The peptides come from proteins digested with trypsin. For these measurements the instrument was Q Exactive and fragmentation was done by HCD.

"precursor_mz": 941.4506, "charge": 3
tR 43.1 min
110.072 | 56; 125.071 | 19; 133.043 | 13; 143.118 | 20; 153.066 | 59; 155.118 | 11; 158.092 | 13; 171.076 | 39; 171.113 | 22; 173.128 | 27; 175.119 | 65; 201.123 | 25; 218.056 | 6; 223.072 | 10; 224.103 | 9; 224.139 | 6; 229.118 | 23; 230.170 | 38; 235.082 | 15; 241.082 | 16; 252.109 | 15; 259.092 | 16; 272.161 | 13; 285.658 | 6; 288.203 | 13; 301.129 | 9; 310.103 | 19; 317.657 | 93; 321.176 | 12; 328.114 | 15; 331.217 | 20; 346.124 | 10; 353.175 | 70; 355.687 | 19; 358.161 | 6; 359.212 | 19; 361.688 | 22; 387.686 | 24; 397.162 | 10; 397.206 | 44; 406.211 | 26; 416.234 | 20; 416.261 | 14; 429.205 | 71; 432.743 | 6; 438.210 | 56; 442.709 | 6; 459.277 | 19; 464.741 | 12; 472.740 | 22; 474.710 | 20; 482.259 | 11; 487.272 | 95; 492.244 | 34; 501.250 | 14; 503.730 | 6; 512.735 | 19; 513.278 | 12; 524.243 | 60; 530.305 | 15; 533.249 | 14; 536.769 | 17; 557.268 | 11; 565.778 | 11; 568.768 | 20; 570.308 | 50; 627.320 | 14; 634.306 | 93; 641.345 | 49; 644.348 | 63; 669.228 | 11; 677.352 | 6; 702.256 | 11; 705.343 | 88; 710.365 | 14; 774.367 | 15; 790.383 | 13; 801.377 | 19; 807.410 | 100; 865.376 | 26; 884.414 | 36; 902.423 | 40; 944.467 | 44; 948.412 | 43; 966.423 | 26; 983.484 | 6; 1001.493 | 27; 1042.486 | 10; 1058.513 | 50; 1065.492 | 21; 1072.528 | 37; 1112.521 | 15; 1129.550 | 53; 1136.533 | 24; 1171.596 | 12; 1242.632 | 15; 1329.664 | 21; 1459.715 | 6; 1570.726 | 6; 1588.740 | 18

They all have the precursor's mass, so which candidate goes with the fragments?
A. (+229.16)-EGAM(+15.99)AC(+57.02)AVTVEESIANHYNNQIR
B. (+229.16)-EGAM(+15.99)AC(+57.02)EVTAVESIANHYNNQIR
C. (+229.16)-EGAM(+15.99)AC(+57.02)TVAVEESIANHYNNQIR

C: (+229.16)-EGAM(+15.99)AC(+57.02)TVAVEESIANHYNNQIR. Number of matched b and y ions: 19 for A, 18 for B and 21 for C.

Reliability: near certain, 99%
What each peak is: 175.12 y1, 288.20 y2, 416.26 y3, 530.31 y4, 644.35 y5, 807.41 y6, 944.47 y7, 472.74 y7^2, 1058.51 y8, 1129.55 y9, 1242.63 y10, 1329.66 y11, 359.21 b1, 416.23 b2, 487.27 b3, 634.31 b4, 705.34 b5, 865.38 b6, 966.42 b7, 1065.49 b8, 1136.53 b9, 158.09 y1-NH3, 513.28 y4-NH3, 627.32 y5-NH3, 790.38 y6-NH3, 1112.52 y9-NH3, 1570.73 y13-NH3, 570.31 b4-CH4SO, 641.35 b5-CH4SO, 801.38 b6-CH4SO, 902.42 b7-CH4SO, 948.41 b7-H2O, 1001.49 b8-CH4SO, 1072.53 b9-CH4SO, 1171.60 b10-CH4SO, 331.22 a1, 459.28 a3, 677.35 a5, 143.12 internal VA-CO, 171.11 internal VA, 173.13 internal TV-CO, 201.12 internal TV, 229.12 internal VE, 241.08 internal EE-H2O, 252.11 internal NH, 259.09 internal EE, 272.16 internal TVA, 301.13 internal HY, 328.11 internal EES-H2O, 346.12 internal EES, 358.16 internal VEE, 110.07 Imm-H, 133.04 Imm-C(cam), 230.17 tag ion